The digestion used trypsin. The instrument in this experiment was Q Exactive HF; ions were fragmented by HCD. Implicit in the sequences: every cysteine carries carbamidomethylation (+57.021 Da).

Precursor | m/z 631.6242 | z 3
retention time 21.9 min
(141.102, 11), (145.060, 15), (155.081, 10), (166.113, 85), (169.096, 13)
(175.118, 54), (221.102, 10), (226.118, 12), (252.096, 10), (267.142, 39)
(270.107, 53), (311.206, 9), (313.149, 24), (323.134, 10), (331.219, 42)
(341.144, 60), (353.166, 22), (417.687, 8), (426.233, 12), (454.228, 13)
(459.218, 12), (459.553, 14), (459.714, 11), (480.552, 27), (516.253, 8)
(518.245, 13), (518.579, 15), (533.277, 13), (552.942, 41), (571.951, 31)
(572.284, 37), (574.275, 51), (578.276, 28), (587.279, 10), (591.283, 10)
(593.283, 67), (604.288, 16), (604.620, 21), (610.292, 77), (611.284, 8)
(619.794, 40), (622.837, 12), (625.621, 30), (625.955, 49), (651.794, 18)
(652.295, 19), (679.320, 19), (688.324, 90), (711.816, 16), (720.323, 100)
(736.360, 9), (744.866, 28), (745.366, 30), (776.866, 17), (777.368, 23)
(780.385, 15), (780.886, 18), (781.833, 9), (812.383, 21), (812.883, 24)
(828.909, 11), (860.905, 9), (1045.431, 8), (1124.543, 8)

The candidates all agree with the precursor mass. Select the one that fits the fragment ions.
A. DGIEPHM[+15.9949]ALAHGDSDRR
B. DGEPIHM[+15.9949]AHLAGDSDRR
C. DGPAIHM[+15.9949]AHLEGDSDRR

Answer: C, DGPAIHM[+15.9949]AHLEGDSDRR.

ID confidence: very high, 99%
Annotated peaks:
y12^2: 720.323
y12-CH4SO^2: 688.324
y2^2: 166.113
parent-CH4SO^3: 610.292
y16^3: 593.283
b4: 341.144
y1: 175.118
b3: 270.107
y15^3: 574.275
parent-NH3^3: 625.955
y2: 331.219
y11-CH4SO^2: 619.794
y4^2: 267.142
parent-H2O^3: 625.621
y13-CH4SO^2 13C: 745.366
y10^2: 578.276
y13-CH4SO^2: 744.866
a4: 313.149
y14^2 13C: 812.883
y13^2 13C: 777.368
y6^2: 353.166
y14^2: 812.383
y11^2 13C: 652.295
y14-CH4SO^2 13C: 780.886
y11^2: 651.794
y13^2: 776.866
y12-NH3^2: 711.816
y14-CH4SO^2: 780.385
a2: 145.060
y4: 533.277
internal-PA: 169.096
b5: 454.228
a5: 426.233
internal-GPA: 226.118
y15-CH4SO^2: 828.909
internal-PA-CO: 141.102
b6: 591.283
b3-H2O: 252.096
b4-H2O: 323.134
internal-GP: 155.081
b15^2: 781.833
y15^2: 860.905
y4-NH3: 516.253
b11-CH4SO: 1124.543
y7^2: 417.687